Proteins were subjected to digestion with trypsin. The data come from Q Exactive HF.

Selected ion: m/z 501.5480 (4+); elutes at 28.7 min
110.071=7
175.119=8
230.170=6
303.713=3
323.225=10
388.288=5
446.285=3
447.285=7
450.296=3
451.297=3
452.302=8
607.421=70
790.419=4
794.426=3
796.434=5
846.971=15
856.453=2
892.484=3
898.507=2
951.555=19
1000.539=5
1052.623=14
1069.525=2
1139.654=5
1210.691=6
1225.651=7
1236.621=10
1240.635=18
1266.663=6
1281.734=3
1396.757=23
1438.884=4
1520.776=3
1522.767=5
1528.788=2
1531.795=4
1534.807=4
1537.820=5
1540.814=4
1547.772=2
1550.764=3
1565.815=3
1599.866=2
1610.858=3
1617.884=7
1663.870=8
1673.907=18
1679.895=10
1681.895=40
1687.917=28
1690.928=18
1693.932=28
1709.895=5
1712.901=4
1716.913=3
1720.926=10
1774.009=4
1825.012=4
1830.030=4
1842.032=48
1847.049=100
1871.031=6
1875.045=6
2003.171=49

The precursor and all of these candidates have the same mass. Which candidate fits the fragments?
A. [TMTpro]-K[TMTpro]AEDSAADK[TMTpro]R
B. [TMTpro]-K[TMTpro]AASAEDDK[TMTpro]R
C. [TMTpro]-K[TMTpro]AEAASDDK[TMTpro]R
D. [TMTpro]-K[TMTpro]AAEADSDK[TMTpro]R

A, namely [TMTpro]-K[TMTpro]AEDSAADK[TMTpro]R.

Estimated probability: 99%
Matched peaks: 175.119: y(1); 607.421: y(2); 951.555: y(6); 1266.663: y(9); 1052.623: b(4); 1139.654: b(5); 1210.691: b(6); 1281.734: b(7); 1396.757: b(8); 2003.171: prec